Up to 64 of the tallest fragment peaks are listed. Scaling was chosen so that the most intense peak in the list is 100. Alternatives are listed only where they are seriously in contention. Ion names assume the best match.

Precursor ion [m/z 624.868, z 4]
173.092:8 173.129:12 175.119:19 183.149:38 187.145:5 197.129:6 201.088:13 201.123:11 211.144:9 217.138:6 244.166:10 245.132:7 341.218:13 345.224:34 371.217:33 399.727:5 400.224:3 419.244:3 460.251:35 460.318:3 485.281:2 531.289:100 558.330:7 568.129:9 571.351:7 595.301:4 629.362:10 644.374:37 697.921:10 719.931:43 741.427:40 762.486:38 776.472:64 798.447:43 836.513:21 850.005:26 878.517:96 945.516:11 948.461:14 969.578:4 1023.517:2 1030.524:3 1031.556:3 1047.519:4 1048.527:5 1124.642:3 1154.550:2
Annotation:
- y1, 175.12
- y3, 345.22
- y4, 460.25
- y5, 531.29
- y6, 644.37
- y7, 741.43
- y7 2+, 371.22
- y8, 798.45
- y8 2+, 399.73
- y9, 945.52
- b10 2+, 571.35
- b13 2+, 719.93
- b14 2+, 776.47
- b15 2+, 850.01
- b16 2+, 878.52
- int EA-CO, 173.09
- int VT-CO, 173.13
- int PI-CO, 183.15
- int PV, 197.13
- int EA, 201.09
- int VT, 201.12
- int PI, 211.14
- int PVTIF, 558.33
Proposed sequence: VVLREAGFLRPVTIFGPIADVAR (0.90)
Mods: none; Calculated mass: 2495.4376 Da; Matched intensity: 79%; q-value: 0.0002; Taxon: Mus musculus; Residues whose order the peaks leave open: V1-R10, P11-T13, V21-A22

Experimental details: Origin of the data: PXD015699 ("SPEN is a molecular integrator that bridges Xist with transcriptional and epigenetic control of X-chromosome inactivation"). The origin of the sample is Mus musculus. Sample conditions: material: nuclear extract; extract: GFP-trap immunoprecipitate. Enzymatic digestion was performed using trypsin. Instrument and fragmentation method: Q Exactive HF-X, HCD.